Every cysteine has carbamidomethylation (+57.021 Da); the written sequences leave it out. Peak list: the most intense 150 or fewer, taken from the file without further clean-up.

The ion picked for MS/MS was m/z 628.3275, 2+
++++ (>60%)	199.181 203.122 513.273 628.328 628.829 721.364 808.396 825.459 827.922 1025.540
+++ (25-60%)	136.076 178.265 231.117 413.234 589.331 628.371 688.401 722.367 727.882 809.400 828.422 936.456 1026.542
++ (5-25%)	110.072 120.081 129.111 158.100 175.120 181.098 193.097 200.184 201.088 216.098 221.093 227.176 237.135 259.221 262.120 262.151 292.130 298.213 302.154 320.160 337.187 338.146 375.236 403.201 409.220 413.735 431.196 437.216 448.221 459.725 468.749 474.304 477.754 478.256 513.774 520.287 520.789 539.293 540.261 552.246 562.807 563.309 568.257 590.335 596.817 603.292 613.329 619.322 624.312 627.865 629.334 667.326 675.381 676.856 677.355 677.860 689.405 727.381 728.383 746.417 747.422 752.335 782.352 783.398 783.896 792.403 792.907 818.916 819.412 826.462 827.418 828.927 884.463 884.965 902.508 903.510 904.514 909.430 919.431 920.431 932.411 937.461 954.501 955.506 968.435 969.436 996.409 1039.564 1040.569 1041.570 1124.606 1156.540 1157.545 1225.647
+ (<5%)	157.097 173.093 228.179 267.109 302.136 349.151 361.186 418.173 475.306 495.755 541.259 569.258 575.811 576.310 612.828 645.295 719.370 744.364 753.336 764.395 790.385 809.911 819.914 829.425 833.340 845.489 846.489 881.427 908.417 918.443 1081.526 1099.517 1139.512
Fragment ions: 175.120 y1 +R, 262.151 y2 +S, 375.236 y3 +I, 474.304 y4 +V, 589.331 y5 +D, 688.401 y6 +V, 825.459 y7 +H, 413.234 y7^2, 954.501 y8 +E, 477.754 y8^2, 1025.540 y9 +A, 513.273 y9^2, 1124.606 y10 +V, 562.807 y10^2, 231.117 b2 +MV, 302.154 b3 +A, 431.196 b4 +E, 568.257 b5 +H, 667.326 b6 +V, 782.352 b7 +D, 881.427 b8 +V, 468.749 y8-H2O^2, 203.122 a2, 403.201 a4, 540.261 a5, 619.322 parent-H2O^2, 628.328 parent^2, 338.146 AEH internal, 437.216 VAEH internal, 110.072 H immonium, 413.735 y7^2 13C, 475.306 y4 13C, 478.256 y8^2 13C, 513.774 y9^2 13C, 563.309 y10^2 13C, 569.258 b5 13C, 590.335 y5 13C, 628.829 parent^2 13C, 629.334 parent^2 13C2, 689.405 y6 13C, 826.462 y7 13C, 955.506 y8 13C, 1026.542 y9 13C
Peptide: MVAEHVDVISR
Certainty: secure
Next best: -
Chemical formula: C53H90N16O17S; Monoisotopic mass: 1254.6391 Da; Precursor error: +1.1 ppm; Explained intensity: 43%; Bonds covered: 10 of 10; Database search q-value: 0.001; Termini: one end was not made by the enzyme

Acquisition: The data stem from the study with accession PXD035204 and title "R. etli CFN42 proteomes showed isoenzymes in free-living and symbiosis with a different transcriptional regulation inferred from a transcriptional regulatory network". Sampled organism(s): Rhizobium etli CFN 42. Conditions of this sample: strain: CFN42; material: free-living cells; setting: free-living culture; time: 6 h growth; medium: minimal medium with ammonium chloride and succinate. Proteins were cut into peptides with trypsin. Setup: LTQ, HCD.